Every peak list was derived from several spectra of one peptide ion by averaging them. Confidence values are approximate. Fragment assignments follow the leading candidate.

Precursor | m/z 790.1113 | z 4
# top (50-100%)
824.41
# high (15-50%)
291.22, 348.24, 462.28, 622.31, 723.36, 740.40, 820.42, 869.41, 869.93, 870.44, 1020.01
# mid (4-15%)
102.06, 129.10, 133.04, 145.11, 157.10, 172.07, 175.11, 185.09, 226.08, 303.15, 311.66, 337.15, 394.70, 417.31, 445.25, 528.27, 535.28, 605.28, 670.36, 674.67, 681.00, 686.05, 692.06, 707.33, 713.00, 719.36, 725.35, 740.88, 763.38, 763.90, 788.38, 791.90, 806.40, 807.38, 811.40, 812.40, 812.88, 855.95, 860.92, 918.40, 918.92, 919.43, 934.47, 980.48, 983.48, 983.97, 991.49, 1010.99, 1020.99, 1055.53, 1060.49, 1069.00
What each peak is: 102.06: immonium E; 129.10: int GV-CO; 133.04: immonium C(cam); 145.11: whole tag; 157.10: int GV; 172.07: int NG; 185.09: int PS; 291.22: y1; 303.15: y4-NH3++; 311.66: y4++; 348.24: y2; 417.31: b1; 445.25: y3-NH3; 462.28: y3; 535.28: b6++; 605.28: y4-NH3; 622.31: y4; 719.36: b10-H3PO4++; 723.36: y5; 806.40: y6-H2O; 807.38: y6-NH3; 824.41: y6; 918.40: b14++; 1069.00: b18-H3PO4++
Best hit: (+144.10)-K(+144.10)LS(+79.97)SERPSS(+79.97)DGEGGVENGVTTC(+57.02)NGK(+144.10) (prob. 25%); (+144.10)-K(+144.10)LS(+79.97)SERPS(+79.97)SDGEGGVENGVTTC(+57.02)NGK(+144.10) (prob. 25%); (+144.10)-K(+144.10)LSS(+79.97)ERPSS(+79.97)DGEGGVENGVTTC(+57.02)NGK(+144.10) (prob. 20%); (+144.10)-K(+144.10)LSS(+79.97)ERPS(+79.97)SDGEGGVENGVTTC(+57.02)NGK(+144.10) (prob. 15%)
The site of the modification is ambiguous.
Protein's organism: Mus musculus

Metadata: The sample was sourced from Mus musculus. Fragmentation was done with HCD.